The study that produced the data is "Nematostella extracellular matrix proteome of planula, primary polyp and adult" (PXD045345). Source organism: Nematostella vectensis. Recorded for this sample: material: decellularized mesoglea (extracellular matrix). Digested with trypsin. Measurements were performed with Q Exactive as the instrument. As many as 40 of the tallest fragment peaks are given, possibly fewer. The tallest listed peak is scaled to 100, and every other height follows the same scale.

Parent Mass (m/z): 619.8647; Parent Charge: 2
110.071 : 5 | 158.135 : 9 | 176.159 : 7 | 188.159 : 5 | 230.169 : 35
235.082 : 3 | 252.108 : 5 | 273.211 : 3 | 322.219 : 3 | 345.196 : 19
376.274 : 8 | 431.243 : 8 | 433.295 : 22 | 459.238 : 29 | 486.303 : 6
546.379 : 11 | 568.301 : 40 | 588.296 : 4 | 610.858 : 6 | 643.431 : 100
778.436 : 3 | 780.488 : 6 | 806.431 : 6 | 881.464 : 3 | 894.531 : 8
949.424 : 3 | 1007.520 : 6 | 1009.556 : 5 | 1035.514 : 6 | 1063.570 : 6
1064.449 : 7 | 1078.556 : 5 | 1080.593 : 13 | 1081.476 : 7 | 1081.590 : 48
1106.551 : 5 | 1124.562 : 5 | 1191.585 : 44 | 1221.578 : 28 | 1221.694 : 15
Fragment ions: 376.274 [y1 +K(+229.16)]; 433.295 [y2 +G]; 546.379 [y3 +L]; 643.431 [y4 +P]; 322.219 [y4^2]; 780.488 [y5 +H]; 894.531 [y6 +N]; 345.196 [b1 +(+229.16)-D]; 459.238 [b2 +N]; 806.431 [b5 +HPL]; 431.243 [a2]; 568.301 [a3]; 778.436 [a5]; 610.858 [p-H2O^2]; 252.108 [int. NH]; 110.071 [imm. H]; 230.169 [tag ion]
Peptide: (+229.16)-DNHPLGK(+229.16)
Estimated confidence: very high, 99%
Modifications: a TMT 6/10/11-plex tag on the N-terminus and a TMT 6/10/11-plex tag on K7 | Molecular formula: C49[13C]8H93N13[15N]2O15 | Theoretical neutral mass: 1237.7185 Da | Share of listed intensity explained: 56% | Protein: Endoplasmic reticulum chaperone BIP (NEMVEDRAFT_v1g216823, A7SSL5) | Position in protein: 479-485 | Residues whose order the peaks leave open: none